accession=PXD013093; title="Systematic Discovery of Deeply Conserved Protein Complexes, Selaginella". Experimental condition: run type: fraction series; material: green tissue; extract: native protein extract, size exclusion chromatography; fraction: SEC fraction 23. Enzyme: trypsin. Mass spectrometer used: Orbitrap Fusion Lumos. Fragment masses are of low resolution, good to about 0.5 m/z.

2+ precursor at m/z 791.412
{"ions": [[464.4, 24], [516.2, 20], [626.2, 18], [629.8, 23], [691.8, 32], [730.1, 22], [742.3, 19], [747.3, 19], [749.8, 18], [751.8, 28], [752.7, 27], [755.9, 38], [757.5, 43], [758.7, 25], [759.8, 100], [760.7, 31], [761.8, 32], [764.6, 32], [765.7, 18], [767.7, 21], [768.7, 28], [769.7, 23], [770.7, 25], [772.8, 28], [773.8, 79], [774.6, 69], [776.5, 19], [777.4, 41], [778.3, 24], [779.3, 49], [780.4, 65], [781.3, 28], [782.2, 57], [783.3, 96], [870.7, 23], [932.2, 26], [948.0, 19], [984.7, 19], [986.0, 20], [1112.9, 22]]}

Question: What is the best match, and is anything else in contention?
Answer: AEGIVQNIQLGM[+15.9949]HR
Probability: 99%

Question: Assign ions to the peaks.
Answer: 516.2 -> y4, 757.5 -> y6, 870.7 -> y7, 984.7 -> y8, 691.8 -> y12++, 755.9 -> y13++, 782.2 -> parent-H2O++, 783.3 -> parent-NH3++, 758.7 -> y6 iso1

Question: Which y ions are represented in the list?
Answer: y4, y6, y7, y8, y12 and y13.

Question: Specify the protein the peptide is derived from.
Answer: Glutathione synthetase (SELMODRAFT_121129, D8SN58), residues 125 to 138.

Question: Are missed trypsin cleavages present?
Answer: None.

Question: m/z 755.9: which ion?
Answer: That peak, m/z 755.9, is y13++: the last 13 residues (EGIVQNIQLGMHR), charge 2+.